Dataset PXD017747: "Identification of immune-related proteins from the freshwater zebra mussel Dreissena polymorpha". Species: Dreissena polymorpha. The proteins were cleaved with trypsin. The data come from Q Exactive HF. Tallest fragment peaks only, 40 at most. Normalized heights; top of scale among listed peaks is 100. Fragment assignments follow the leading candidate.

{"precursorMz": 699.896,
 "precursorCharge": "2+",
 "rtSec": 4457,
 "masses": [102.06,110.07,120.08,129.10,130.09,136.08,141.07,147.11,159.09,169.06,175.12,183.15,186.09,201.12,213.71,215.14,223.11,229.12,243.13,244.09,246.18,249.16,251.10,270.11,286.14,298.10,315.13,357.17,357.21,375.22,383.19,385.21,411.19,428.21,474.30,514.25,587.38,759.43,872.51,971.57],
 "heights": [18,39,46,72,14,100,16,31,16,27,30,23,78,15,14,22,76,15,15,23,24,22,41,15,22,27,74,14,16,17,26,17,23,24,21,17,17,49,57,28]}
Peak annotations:
147.11,y1+ +K
246.18,y2+ +V
375.22,y3+ +E
474.30,y4+ +V
587.38,y5+ +I
759.43,y7+ +GD
872.51,y8+ +L
971.57,y9+ +V
186.09,b2+ +AN
315.13,b3+ +E
428.21,b4+ +L
129.10,y1-H2O+
130.09,y1-NH3+
357.21,y3-H2O+
169.06,b2-NH3+
298.10,b3-NH3+
411.19,b4-NH3+
201.12,int(DI-CO)
215.14,int(EL-CO)
229.12,int(DI)
243.13,int(EL)
244.09,int(NE)
286.14,int(LGD)
357.17,int(NEL)
385.21,int(VLGD)
102.06,imm E
Possible sequences: {"ANELVLGDIVEVK": 0.99}
Formula: C62H107N15O21
Bond coverage: 10 of 12
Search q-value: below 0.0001
From protein: Sodium/potassium-transporting ATPase subunit alpha (DPMN_034175, A0A9D4M7D7)
Location: 190-202
Stretches of unproven order: A1-N2, G7-D8